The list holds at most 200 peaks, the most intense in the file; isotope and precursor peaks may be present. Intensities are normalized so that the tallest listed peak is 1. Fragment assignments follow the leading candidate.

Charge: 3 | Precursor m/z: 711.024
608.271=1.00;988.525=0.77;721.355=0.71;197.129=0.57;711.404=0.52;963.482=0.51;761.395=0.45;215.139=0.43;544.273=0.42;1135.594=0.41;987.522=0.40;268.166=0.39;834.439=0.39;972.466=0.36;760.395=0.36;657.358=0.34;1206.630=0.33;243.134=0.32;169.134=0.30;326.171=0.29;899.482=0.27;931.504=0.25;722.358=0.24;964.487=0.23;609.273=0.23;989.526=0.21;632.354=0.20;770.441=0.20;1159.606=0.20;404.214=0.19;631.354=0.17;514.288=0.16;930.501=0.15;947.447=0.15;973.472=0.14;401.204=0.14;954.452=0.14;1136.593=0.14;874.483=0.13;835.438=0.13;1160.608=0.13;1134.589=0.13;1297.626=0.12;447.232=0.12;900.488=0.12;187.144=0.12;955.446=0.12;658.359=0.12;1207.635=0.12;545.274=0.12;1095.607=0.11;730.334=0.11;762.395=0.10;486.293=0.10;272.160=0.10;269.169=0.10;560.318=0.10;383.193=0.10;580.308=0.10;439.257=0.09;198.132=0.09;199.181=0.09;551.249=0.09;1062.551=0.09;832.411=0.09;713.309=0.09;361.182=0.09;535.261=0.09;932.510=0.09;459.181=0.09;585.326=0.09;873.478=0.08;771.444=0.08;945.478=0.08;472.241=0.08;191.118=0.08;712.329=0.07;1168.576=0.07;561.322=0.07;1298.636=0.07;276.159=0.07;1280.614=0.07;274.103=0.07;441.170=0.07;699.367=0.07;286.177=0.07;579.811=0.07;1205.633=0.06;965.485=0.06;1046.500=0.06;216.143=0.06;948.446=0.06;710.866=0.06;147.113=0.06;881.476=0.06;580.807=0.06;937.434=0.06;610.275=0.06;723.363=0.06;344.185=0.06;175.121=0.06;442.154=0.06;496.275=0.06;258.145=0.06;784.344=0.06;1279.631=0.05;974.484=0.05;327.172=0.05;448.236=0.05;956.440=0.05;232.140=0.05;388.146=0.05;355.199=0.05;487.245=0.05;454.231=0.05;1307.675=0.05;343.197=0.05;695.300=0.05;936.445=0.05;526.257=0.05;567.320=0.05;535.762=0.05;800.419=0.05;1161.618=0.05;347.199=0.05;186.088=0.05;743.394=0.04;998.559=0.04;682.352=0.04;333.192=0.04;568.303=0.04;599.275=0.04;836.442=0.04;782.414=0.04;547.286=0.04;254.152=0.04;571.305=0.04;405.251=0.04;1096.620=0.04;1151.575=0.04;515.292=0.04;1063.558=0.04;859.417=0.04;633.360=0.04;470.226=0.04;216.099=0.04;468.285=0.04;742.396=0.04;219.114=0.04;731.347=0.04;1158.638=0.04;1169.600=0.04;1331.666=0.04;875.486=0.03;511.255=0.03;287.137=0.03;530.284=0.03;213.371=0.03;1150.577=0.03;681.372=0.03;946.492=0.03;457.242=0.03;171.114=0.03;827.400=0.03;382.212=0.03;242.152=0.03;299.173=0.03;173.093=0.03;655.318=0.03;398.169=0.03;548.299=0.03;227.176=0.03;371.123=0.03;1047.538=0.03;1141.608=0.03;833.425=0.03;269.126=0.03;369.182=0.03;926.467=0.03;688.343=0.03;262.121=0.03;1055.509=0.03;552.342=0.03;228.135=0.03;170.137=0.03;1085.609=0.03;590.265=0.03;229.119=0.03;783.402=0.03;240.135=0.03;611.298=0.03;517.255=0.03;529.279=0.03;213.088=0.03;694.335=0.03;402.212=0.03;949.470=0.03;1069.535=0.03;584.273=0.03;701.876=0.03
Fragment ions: y1 at 147.113; y2 at 276.159; y4 at 404.214; y5 at 551.249; y6 at 608.271; y7 at 721.355; y7(2+) at 361.182; y8 at 834.439; y9 at 963.482; y10 at 1062.551; y11 at 1159.606; y11(2+) at 580.308; b2 at 243.134; b3 at 344.185; b4 at 401.204; b5 at 514.288; b6 at 585.326; b7 at 699.367; b8 at 800.419; b10 at 972.466; b12 at 1168.576; b13 at 1297.626; y2-18 at 258.145; y6-64 at 544.273; y6-18 at 590.265; y7-64 at 657.358; y8-64 at 770.441; y9-64 at 899.482; y9-18 at 945.478; y10-64 at 998.559; y11-64 at 1095.607; y11-18(2+) at 571.305; b3-18 at 326.171; b4-18 at 383.193; b5-18 at 496.275; b6-18 at 567.320; b10-18 at 954.452; b12-18 at 1150.577; a2 at 215.139; a5 at 486.293; internal PV-28 at 169.134; internal GI at 171.114; internal AN at 186.088; internal PV at 197.129; internal II-28 at 199.181; internal DP at 213.088; internal NT at 216.099; internal II at 227.176; internal VE at 229.119; internal GIA at 242.152; internal TGI-18 at 254.152; internal ANT-18 at 269.126; internal TGI at 272.160; internal TGD at 274.103; internal ANT at 287.137; internal IAN at 299.173; internal TGIA at 343.197; internal NTGD at 388.146; internal PVEI at 439.257; internal PVEII at 552.342; internal PV-28 isotope at 170.137; internal PV isotope at 198.132; a2 isotope at 216.143; b3-18 isotope at 327.172; b5 isotope at 515.292; y6-64 isotope at 545.274; y11(2+) isotope at 580.807; y6 isotope at 609.273; y6 2nd isotope at 610.275; y7-64 isotope at 658.359; y7 isotope at 722.358; y7 2nd isotope at 723.363; y8-64 isotope at 771.444; y8 isotope at 835.438; y8 2nd isotope at 836.442; y9-64 isotope at 900.488; y9 isotope at 964.487; y9 2nd isotope at 965.485; b10 isotope at 973.472; b10 2nd isotope at 974.484; y10 isotope at 1063.558; b12-18 isotope at 1151.575; y11 isotope at 1160.608; y11 2nd isotope at 1161.618; b13 isotope at 1298.636
Proposed peptide: IETGIANTGDPVEIIGM[Oxidation]GAEK
Assignment confidence: 99%
Modified residues: oxidation on M17
Formula: C90H151N23O34S
Monoisotopic mass: 2130.0515 Da
Matched intensity: 54%
Neutral mass: 2130.050 Da
Apparently also in the isolation window: ITAFGGIEALNTGR (2+), giving y1 at 175.121; y2 at 232.140; b3 at 286.177; y4 at 447.232; b6 at 547.286; y5 at 560.318; y6 at 631.354; y7 at 760.395; y8 at 873.478; y9 at 930.501; y10 at 987.522; y11 at 1134.589; y12 at 1205.633

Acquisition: The biological source of the sample is Maribacter sp. MAR_2009_72. Experimental condition: strain: MAR_2009_72 (DSM 29384); material: cells; medium: HaHa_100V with 0.3 g/L casamino acids; treatment: galactose; dose: 2 g/L; time: harvest at OD600 0.25. Proteolysis: trypsin. For these measurements the instrument was Q Exactive HF and fragmentation was done by HCD.